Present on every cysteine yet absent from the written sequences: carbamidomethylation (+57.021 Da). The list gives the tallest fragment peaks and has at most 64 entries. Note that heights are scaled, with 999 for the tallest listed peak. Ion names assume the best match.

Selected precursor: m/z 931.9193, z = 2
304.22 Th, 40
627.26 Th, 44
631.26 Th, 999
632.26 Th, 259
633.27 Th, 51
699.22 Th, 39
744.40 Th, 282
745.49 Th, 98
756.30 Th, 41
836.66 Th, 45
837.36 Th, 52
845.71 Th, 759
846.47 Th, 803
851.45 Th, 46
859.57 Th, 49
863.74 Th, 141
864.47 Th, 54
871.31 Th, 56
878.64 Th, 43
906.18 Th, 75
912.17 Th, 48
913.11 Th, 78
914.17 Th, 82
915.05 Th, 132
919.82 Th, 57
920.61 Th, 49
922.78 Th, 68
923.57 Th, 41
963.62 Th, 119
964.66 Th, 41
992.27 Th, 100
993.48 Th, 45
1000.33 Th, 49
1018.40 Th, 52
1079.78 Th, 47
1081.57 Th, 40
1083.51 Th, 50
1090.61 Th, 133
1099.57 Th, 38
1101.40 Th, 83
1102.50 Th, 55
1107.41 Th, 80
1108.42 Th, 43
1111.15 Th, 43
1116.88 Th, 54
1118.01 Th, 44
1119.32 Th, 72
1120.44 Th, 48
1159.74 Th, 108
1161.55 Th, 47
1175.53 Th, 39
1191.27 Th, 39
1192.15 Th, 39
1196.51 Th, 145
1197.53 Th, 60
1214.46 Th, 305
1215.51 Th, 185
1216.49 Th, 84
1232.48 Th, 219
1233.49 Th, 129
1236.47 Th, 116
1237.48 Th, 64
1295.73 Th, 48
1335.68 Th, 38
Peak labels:
| m/z | ion |
|---|---|
| 304.22 | y2 |
| 627.26 | b6 |
| 631.26 | y5 |
| 632.26 | y5+i |
| 744.40 | y6 |
| 745.49 | y6+i |
| 756.30 | b7 |
| 845.71 | y14^2 |
| 871.31 | b8 |
| 992.27 | y8 |
| 1000.33 | b9-18 |
| 1018.40 | b9 |
| 1101.40 | b10-18 |
| 1102.50 | b10-18+i |
| 1107.41 | y9 |
| 1108.42 | y9+i |
| 1119.32 | b10 |
| 1120.44 | b10+i |
| 1214.46 | b11-18 |
| 1215.51 | b11-18+i |
| 1232.48 | b11 |
| 1233.49 | b11+i |
| 1236.47 | y10 |
| 1237.48 | y10+i |
| 1335.68 | y11 |
Peptide call: TAPEEVEDFTLPDDER
Confidence: 0.99
Modified residues: none; Chemical formula: C79H119N19O33; Explained intensity: 57%; Precursor neutral mass: 1861.824 Da

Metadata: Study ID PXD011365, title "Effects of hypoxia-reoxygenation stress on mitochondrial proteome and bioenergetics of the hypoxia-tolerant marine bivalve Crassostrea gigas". Sample from Magallana gigas. The sample: material: gill mitochondria; extract: phosphoprotein-enriched mitochondrial proteins. Protein cleavage by trypsin. The fragment scans are low resolution (about ±0.5 m/z).